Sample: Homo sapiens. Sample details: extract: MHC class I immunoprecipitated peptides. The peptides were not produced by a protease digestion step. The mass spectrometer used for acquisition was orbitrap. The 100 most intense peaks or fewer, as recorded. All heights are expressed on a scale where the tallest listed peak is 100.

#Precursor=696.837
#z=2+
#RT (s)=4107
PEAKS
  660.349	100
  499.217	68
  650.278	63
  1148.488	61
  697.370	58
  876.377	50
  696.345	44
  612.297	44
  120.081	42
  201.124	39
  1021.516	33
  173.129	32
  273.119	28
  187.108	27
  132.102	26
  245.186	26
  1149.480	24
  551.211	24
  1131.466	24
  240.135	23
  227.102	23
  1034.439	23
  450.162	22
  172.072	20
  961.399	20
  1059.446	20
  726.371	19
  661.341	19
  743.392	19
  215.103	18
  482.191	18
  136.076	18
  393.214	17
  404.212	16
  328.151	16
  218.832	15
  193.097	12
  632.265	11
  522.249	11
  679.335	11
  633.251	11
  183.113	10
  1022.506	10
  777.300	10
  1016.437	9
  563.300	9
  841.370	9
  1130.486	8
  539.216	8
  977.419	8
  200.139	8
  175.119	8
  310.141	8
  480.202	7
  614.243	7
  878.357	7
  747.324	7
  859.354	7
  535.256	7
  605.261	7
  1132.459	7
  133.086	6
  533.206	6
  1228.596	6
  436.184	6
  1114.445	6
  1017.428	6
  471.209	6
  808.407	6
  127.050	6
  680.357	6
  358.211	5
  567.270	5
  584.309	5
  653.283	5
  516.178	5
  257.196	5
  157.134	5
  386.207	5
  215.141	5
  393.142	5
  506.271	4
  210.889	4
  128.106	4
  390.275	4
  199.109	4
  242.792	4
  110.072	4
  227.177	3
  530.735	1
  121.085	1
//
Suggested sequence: VTGYNDPETGNII
Reliability: 99%
PTMs: none
Formula: C60H93N15O23
Calculated monoisotopic mass: 1391.6569 Da
Backbone bonds with an ion: 9 of 12
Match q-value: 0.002
Protein's organism: Homo sapiens
Interpreted peaks:
mz,ion
132.102,y1
245.186,y2
743.392,y7
201.124,b2
535.256,b5
650.278,b6
747.324,b7
876.377,b8
977.419,b9
1034.439,b10
1148.488,b11
227.177,y2-H2O
726.371,y7-NH3
183.113,b2-H2O
240.135,b3-H2O
632.265,b6-H2O
633.251,b6-NH3
859.354,b8-NH3
1016.437,b10-H2O
1017.428,b10-NH3
1130.486,b11-H2O
1131.466,b11-NH3
173.129,a2
273.119,int. TGN
310.141,int. PET-H2O
328.151,int. PET
393.142,int. YND
436.184,int. TGYN
450.162,int. GYND
499.217,int. PETGN
612.297,int. PETGNI
136.076,imm. Y
1132.459,b11-NH3 isotope